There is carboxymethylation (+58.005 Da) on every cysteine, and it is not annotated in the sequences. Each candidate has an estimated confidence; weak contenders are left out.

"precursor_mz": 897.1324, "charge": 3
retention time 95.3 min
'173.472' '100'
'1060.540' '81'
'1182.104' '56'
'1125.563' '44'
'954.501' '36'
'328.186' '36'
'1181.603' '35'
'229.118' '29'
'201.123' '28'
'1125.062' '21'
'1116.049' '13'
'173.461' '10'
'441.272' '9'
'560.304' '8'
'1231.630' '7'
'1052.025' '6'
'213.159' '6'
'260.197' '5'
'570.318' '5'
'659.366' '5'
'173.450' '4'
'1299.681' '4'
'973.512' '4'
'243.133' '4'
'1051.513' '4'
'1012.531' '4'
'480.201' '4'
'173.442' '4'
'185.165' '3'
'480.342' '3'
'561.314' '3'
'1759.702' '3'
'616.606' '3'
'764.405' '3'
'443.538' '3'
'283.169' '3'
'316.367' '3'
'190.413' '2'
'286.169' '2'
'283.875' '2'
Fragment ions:
260.197  y2
560.304  y5
659.366  y6
954.501  y17²⁺
1060.540  y19²⁺
1125.062  y20²⁺
1181.603  y21²⁺
229.118  b2
328.186  b3
441.272  b4
570.318  b5
1052.025  y19-NH3²⁺
1116.049  y20-H2O²⁺
201.123  a2
185.165  internal LV-CO
213.159  internal LV
243.133  internal IE
1125.563  y20²⁺ M+1
1182.104  y21²⁺ M+1
Proposed sequence: DLVIEPDVRPGFNTYSVQVGQDLK
Confidence: 90%
Mods: none | Elemental formula: C120H189N31O39 | Calculated monoisotopic mass: 2688.3759 Da | Precursor mass error: -0.2 ppm | Share of listed intensity explained: 71% | Backbone bonds with an ion: 8 of 23 | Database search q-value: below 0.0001 | Order taken from the database: D1-L2, P6-D7, V8-Q18, G20-D22, L23-K24

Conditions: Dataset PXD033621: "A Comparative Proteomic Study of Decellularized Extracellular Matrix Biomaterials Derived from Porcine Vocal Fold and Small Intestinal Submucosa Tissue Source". This one is from Sus scrofa. Recorded for this sample: material: vocal fold; treatment: native (not decellularized). For digestion, trypsin was used. Acquired on Orbitrap Fusion.